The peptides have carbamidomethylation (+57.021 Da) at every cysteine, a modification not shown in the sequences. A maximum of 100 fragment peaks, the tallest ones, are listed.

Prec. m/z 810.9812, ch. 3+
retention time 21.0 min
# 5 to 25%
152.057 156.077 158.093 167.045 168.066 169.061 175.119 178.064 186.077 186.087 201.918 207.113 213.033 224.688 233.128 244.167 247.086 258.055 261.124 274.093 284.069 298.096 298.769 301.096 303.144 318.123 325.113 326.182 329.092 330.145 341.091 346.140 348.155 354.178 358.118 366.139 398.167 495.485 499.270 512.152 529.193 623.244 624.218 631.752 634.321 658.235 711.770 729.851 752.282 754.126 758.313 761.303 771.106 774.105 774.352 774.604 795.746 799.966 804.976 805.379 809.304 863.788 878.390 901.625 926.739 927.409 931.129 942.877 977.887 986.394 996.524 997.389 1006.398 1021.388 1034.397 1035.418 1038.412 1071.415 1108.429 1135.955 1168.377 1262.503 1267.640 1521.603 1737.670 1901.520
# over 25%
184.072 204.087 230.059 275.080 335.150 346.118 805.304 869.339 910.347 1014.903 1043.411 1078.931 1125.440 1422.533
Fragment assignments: y1+ +R = 175.119; y2+ +C = 335.150; y4+ +CE = 624.218; y5+ +Q = 752.282; y6+ +G = 809.304; y8+ +QT = 1038.412; y9+ +S = 1125.440; y10+ +H = 1262.503; y10++ = 631.752; y11+ +C = 1422.533; y11++ = 711.770; y14+ +SEV = 1737.670; y14++ = 869.339; y15++ +F = 942.877; y16++ +S = 986.394; y17++ +G = 1014.903; y18++ +G = 1043.411; y19++ +A = 1078.931; y20++ +N = 1135.955; b2+ +CN = 275.080; b3+ +A = 346.118; b9+ = 910.347; b14+ = 1521.603; b14++ = 761.303; y1-NH3+ = 158.093; y8-NH3+ = 1021.388; y9-NH3+ = 1108.429; y10-NH3++ = 623.244; y16-NH3++ = 977.887; y17-NH3++ = 1006.398; y18-H2O++ = 1034.397; b2-NH3+ = 258.055; b3-NH3+ = 329.092; a2+ = 247.086; a3+ = 318.123; prec-H2O+++ = 804.976; prec-NH3+++ = 805.304; int NA = 186.087; int CH = 298.096
Best hit: CNAGGSFSEVCHSQTGQCECR 0.99
Molecular formula: C92H143N33O37S4
Calculated mass: 2429.9205 Da
Mass error: +0.5 ppm
Intensity explained: 60%
Bonds covered: 18 of 20
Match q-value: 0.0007
Measured neutral mass: 2429.922 Da
Stretches of unproven order: S8-E9, C18-E19

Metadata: The protease here was trypsin. Tandem mass spectra were obtained by HCD.